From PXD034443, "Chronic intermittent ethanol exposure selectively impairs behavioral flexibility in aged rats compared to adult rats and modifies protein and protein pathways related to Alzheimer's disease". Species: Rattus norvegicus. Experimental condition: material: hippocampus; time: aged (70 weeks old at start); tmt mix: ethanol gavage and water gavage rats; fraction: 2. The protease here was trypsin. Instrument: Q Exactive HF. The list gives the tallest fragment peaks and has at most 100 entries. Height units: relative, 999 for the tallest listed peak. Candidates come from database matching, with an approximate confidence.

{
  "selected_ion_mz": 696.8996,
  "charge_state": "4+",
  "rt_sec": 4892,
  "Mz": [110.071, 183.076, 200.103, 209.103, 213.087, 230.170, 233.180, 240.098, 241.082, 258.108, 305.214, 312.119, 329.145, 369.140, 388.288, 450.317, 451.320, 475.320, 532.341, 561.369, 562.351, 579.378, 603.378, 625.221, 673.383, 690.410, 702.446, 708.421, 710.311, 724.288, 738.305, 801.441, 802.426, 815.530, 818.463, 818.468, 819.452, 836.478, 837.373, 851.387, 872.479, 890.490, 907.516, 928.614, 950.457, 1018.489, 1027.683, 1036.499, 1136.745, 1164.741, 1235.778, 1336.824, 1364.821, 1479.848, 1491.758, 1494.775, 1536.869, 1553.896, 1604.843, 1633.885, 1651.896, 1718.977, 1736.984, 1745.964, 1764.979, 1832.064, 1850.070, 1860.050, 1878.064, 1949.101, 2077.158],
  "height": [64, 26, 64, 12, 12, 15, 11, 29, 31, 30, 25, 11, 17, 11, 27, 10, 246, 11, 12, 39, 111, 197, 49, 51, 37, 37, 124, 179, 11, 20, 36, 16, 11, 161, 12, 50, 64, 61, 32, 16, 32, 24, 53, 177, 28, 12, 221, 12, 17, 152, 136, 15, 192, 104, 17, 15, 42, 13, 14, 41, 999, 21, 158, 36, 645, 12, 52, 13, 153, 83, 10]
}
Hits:
  (+304.21)-GLGAVILVHAEN(+0.98)GDLIAQEQK(+304.21) 0.98
Modifications: a TMTpro tag on the N-terminus, deamidation on N12 and a TMTpro tag on K21
Mass error: +0.5 ppm
Share of listed intensity explained: 89%
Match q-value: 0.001
Source protein: Dihydropyrimidinase-related protein 1 (Crmp1, Q62950)
Protein positions: 190-210
Order taken from the database: G1-L2
Assignments: y1 451.320; y2 579.378; y3 708.421; y4 836.478; y5 907.516; b2 475.320; b3 532.341; b4 603.378; b5 702.446; b6 815.530; b7 928.614; b8 1027.683; b9 1164.741; b10 1235.778; b11 1364.821; b12 1479.848; b13 1536.869; b14 1651.896; b15 1764.979; b16 1878.064; b17 1949.101; b18 2077.158; y2-H2O 561.369; y2-NH3 562.351; y3-H2O 690.410; y4-H2O 818.468; y4-NH3 819.452; y5-NH3 890.490; b14-H2O 1633.885; b16-H2O 1860.050; a9 1136.745; a11 1336.824; a15 1736.984; a16 1850.070; AQ internal 200.103; HA internal 209.103; QE-H2O internal 240.098; QE internal 258.108; AQE internal 329.145; H immonium 110.071; tag ion 305.214